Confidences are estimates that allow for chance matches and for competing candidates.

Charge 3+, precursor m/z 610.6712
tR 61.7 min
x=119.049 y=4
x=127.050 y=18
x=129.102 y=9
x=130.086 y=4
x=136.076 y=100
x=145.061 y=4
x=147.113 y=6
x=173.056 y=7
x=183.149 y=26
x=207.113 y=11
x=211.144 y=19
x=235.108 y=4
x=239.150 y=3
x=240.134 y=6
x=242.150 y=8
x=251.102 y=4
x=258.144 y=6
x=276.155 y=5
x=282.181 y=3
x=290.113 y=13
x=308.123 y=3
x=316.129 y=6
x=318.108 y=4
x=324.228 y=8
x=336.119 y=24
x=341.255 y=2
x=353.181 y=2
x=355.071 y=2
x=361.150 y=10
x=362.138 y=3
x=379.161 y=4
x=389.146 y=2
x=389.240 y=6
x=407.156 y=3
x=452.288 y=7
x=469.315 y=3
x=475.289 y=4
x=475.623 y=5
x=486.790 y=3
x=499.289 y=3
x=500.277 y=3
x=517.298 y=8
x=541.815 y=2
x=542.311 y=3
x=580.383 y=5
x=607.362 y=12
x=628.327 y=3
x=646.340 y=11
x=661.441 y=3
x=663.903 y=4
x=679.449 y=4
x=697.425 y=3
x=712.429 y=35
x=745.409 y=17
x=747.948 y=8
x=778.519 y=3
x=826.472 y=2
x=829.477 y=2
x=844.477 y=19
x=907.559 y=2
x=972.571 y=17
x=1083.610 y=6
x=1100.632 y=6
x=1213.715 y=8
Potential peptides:
- GDYAPILQKVVEQLEK (99%)
Formula: C83H136N20O26
Monoisotopic mass: 1828.9935 Da
Error: -0.9 ppm
Intensity explained: 82%
Organism: Homo sapiens
Stretches of unproven order: G1-D2
Fragment annotation:
- 129.102: y1-H2O
- 130.086: y1-NH3
- 136.076: imm. Y
- 145.061: a2
- 147.113: y1
- 173.056: b2
- 183.149: int. PI-CO
- 207.113: int. YA-CO
- 211.144: int. PI
- 235.108: int. YA
- 242.150: int. LQ
- 258.144: y2-H2O
- 276.155: y2
- 282.181: int. API
- 308.123: a3
- 318.108: b3-H2O
- 324.228: int. PIL
- 336.119: b3
- 379.161: a4
- 389.146: b4-H2O
- 389.240: y3
- 407.156: b4
- 452.288: int. PILQ
- 469.315: int. LQKV
- 486.790: y8++
- 499.289: y4-H2O
- 517.298: y4
- 541.815: y9-H2O++
- 542.311: y9-NH3++
- 580.383: int. PILQK
- 607.362: y10++
- 628.327: y5-H2O
- 646.340: y5
- 663.903: y11++
- 679.449: int. PILQKV
- 712.429: y12++
- 745.409: y6
- 747.948: y13++
- 826.472: y7-H2O
- 829.477: y14++
- 844.477: y7
- 972.571: y8
- 1083.610: y9-NH3
- 1100.632: y9
- 1213.715: y10

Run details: The specimen is from Homo sapiens. The digesting enzyme was trypsin. Precursors were fragmented using HCD.